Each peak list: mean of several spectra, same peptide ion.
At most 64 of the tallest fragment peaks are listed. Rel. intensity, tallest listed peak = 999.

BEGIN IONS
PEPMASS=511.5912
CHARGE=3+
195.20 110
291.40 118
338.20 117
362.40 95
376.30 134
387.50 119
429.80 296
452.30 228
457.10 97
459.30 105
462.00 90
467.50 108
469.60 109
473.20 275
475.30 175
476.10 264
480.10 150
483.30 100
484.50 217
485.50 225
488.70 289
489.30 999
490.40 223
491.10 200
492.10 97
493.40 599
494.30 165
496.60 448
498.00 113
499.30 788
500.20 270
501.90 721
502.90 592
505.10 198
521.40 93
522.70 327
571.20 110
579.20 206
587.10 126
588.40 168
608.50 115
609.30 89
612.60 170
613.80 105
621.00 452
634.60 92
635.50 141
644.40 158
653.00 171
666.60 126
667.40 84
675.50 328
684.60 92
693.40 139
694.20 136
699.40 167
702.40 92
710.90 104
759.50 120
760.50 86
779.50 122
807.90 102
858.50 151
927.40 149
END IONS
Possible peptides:
- LHYSEEVSVLNDK - confident
PTMs: none
Elemental formula: C67H105N17O24
Species: Schizosaccharomyces pombe
Peak labels: y4 at 489.30 | y6 at 675.50 | b9^2+ at 522.70 | b7^2+ at 429.80 | b8^2+ or a4 at 473.20 | y8^2+ at 452.30 | y4 isotope at 490.40 | y5 at 588.40 | b7 at 858.50 | y3 at 376.30 | b6 at 759.50 | y6^2+ at 338.20 | b4-H2O at 483.30

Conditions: Species sampled: Schizosaccharomyces pombe. Fragmented using CID. Fragment m/z values are accurate only to about 0.5.